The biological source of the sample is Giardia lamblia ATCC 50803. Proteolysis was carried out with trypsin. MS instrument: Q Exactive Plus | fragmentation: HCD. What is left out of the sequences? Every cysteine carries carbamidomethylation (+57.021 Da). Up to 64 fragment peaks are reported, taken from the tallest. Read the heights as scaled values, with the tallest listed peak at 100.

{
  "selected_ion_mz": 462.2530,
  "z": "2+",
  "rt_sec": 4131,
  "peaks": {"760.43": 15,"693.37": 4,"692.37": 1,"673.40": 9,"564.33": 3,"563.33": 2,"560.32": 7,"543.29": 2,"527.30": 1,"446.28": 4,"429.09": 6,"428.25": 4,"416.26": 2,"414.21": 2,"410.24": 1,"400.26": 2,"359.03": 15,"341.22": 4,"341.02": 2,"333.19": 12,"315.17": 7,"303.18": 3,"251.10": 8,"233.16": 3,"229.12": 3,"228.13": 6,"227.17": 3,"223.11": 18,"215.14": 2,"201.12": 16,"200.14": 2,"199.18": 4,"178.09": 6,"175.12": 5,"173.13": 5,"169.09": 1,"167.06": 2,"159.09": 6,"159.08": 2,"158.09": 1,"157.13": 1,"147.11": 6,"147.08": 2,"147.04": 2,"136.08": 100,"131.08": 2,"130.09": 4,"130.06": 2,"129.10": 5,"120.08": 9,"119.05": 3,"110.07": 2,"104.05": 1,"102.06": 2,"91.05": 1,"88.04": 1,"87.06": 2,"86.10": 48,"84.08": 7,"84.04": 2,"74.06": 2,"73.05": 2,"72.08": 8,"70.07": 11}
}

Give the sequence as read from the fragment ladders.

Precursor m/z 462.2530 at 2+ works out to 922.491 Da neutral mass.

y ladder, read from the C-terminal end, beginning with water plus a proton (19.018):
y1 147.11: +128.09 = K
y2 333.19: +186.08 = W
y3 446.28: +113.09 = L/I
y4 560.32: +114.04 = N
y5 673.40: +113.08 = L/I
y6 760.43: +87.03 = S
Whole peptide (MH+) minus the last y ion: 163.07 = Y

Result: YSINLWK, 922.491 Da (calculated). These steps cannot tell L from I.

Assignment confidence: firm
Identified fragments: 147.11 -> y1, 333.19 -> y2, 446.28 -> y3, 560.32 -> y4, 673.40 -> y5, 760.43 -> y6, 251.10 -> b2, 129.10 -> y1-H2O, 130.09 -> y1-NH3, 543.29 -> y4-NH3, 223.11 -> a2, 173.13 -> internal SI-CO, 200.14 -> internal IN-CO, 201.12 -> internal SI, 228.13 -> internal IN, 315.17 -> internal SIN, 341.22 -> internal INL, 414.21 -> internal NLW, 428.25 -> internal SINL, 527.30 -> internal INLW, 84.08 -> immonium K-NH3, 86.10 -> immonium L/I, 87.06 -> immonium N, 136.08 -> immonium Y, 159.09 -> immonium W
Probably mixed in: DLEFLGAR, 2+, precursor 460.75. Ions: 175.12 -> y1, 229.12 -> b2, 303.18 -> y3, 416.26 -> y4, 563.33 -> y5, 692.37 -> y6